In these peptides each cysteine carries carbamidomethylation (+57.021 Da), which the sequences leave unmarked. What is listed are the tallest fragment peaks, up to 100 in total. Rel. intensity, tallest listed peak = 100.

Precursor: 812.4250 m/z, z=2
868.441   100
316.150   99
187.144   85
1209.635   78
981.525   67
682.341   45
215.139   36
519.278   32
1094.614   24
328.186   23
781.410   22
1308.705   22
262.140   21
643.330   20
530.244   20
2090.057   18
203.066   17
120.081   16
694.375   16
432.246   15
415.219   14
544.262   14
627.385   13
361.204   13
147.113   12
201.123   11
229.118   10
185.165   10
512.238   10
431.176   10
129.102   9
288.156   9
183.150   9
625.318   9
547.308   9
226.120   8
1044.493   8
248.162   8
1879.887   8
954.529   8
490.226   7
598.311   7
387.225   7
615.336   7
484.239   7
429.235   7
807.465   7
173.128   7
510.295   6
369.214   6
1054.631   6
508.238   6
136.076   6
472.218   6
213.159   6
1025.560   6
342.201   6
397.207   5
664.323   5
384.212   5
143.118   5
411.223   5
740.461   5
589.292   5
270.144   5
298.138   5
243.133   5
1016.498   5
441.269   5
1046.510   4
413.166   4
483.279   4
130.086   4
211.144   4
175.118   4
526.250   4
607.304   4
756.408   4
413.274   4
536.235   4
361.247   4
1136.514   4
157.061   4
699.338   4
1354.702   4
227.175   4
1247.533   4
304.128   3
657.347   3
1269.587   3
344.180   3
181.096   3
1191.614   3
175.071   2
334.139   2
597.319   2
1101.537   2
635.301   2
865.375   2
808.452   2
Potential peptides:
  SDLVDLLSVYSAVDK | 0.99
Modifications: none
Elemental formula: C72H118N16O26
Calculated monoisotopic mass: 1622.8403 Da
Explained intensity: 64%
Residues whose order the peaks leave open: S1-D2
Peak assignments: y1-H2O (129.10), y1-NH3 (130.09), Y immonium (136.08), y1 (147.11), internal LS-CO (173.13), a2 (175.07), internal LV-CO (185.17), internal LS (201.12), b2 (203.07), internal LV (213.16), internal LL (227.18), internal DL (229.12), y2 (262.14), a3 (288.16), b3-H2O (298.14), b3 (316.15), internal DLV (328.19), internal DLL (342.20), y3-NH3 (344.18), y3 (361.20), a4 (387.23), b4-H2O (397.21), internal LLSV (413.27), b4 (415.22), internal DLLS (429.24), y4 (432.25), internal LVDL (441.27), b5-H2O (512.24), y5 (519.28), b5 (530.24), a6 (615.34), b6-H2O (625.32), b6 (643.33), y6-H2O (664.32), y6 (682.34), b7 (756.41), y7 (781.41), y8 (868.44), y9 (981.53), y10 (1094.61), y11 (1209.64), y12 (1308.71)

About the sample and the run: The origin of the sample is Verticillium dahliae JR2. Conditions of this sample: strain: JR2; material: mycelium; medium: simulated xylem medium; time: 2 days; extract: GFP pull-down eluate. The proteins were cleaved with trypsin. For these measurements the instrument was Q Exactive HF. Fragments with a clear isotope pattern were recalculated as singly charged ions.